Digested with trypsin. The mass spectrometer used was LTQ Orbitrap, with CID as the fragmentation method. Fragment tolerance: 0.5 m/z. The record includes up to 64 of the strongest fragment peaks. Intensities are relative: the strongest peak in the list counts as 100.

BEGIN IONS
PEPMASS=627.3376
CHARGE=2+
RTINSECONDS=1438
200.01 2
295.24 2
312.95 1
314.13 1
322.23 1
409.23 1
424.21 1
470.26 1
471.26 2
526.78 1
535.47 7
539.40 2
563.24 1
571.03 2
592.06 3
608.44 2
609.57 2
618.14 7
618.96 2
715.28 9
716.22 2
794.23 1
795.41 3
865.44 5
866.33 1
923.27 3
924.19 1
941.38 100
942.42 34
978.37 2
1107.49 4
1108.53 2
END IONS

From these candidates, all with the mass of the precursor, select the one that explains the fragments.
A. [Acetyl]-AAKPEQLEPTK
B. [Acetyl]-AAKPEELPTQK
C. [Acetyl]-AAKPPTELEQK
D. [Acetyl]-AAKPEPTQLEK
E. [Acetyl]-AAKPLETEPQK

D
Tally of matched b and y ions: 8 for A, 8 for B, 7 for C, 11 for D and 6 for E.

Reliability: 0.99
Peaks accounted for: y9 2+ = 535.47; b5 = 539.40; y10 2+ = 571.03; y6 = 715.28; y6 M+1 = 716.22; b8 = 865.44; b8 M+1 = 866.33; y8-H2O = 923.27; y8-H2O M+1 = 924.19; y8 = 941.38; y8 M+1 = 942.42; b10 = 1107.49; b10 M+1 = 1108.53